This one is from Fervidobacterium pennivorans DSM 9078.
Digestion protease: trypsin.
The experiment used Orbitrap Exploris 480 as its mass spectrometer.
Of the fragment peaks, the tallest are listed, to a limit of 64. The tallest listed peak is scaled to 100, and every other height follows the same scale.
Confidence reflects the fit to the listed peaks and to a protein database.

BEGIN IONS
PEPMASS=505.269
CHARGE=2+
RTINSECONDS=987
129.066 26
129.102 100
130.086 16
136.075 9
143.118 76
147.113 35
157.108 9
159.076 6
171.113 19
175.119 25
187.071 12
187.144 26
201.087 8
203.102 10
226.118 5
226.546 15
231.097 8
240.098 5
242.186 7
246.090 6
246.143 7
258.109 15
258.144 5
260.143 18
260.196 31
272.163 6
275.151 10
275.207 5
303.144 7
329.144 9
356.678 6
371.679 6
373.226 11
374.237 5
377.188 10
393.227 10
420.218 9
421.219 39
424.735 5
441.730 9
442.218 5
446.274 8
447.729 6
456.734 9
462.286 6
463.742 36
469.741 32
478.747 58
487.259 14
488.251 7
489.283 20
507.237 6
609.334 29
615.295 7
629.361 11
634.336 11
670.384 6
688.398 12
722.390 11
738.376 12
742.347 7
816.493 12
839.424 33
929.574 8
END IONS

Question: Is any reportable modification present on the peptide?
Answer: Modifications to report: none.

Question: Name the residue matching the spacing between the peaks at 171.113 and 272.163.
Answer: The residue matching the gap of 101.050 is threonine (T), residue mass 101.048.

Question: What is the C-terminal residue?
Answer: K, lysine.

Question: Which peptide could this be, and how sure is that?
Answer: GITEYGNKK
Estimated confidence: 0.99
Next best: none

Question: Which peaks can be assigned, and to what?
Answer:
mz,ion
129.102,y1-H2O+
130.086,y1-NH3+
136.075,imm Y
143.118,a2+
147.113,y1+
171.113,b2+
272.163,b3+
275.207,y2+
420.218,y7++
446.274,y4+
609.334,y5+
738.376,y6+
839.424,y7+

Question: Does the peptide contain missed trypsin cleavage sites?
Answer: Yes, 1: after K8.

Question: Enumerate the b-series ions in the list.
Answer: b2 and b3.